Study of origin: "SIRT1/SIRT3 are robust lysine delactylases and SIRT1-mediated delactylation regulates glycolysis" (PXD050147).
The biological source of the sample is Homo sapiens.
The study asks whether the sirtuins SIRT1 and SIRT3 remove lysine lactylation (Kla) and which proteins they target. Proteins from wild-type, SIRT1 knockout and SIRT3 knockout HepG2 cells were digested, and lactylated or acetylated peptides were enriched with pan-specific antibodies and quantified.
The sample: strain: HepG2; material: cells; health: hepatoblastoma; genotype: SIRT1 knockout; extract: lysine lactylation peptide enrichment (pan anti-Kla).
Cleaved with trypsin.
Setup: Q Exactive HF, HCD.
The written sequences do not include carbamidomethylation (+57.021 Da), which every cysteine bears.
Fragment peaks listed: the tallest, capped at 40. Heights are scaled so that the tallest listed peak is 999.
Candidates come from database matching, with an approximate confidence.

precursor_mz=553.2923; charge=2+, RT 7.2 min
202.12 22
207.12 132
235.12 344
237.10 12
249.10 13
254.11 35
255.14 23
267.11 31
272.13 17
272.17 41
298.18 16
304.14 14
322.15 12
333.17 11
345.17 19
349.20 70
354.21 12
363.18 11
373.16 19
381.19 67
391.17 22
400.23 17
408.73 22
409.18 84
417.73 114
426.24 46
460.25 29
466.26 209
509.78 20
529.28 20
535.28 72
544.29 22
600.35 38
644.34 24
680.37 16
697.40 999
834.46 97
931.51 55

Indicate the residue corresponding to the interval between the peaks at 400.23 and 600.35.
The gap amounts to 200.12; the matching residue is lysine (K) with lactylation at residue mass 200.12.

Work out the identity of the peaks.
272.17 y2 +PR, 400.23 y3 +Q, 600.35 y4 +K[Lactyl], 697.40 y5 +P, 349.20 y5²⁺, 834.46 y6 +H, 417.73 y6²⁺, 931.51 y7 +P, 466.26 y7²⁺, 509.78 y8²⁺ +S, 272.13 b3 +SSP, 409.18 b4 +H, 255.14 y2-NH3, 680.37 y5-NH3, 254.11 b3-H2O, 391.17 b4-H2O, 345.17 b6-NH3²⁺, 381.19 a4, 544.29 parent-H2O²⁺, 207.12 int. PH-CO, 235.12 int. PH, 298.18 int. PK[Lactyl], 304.14 int. SPH-H2O, 322.15 int. SPH, 426.24 int. PK[Lactyl]Q

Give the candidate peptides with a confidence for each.
1. SSPHPK[Lactyl]QPR | 90%

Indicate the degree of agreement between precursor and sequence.
Compared with the calculated m/z (553.2911), the error amounts to +2.2 ppm.

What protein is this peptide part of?
CWF19-like protein 1 (CWF19L1, Q69YN2), residues 311 to 319.

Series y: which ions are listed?
y2, y3, y4, y5, y6, y7 and y8.

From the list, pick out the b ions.
b3 and b4.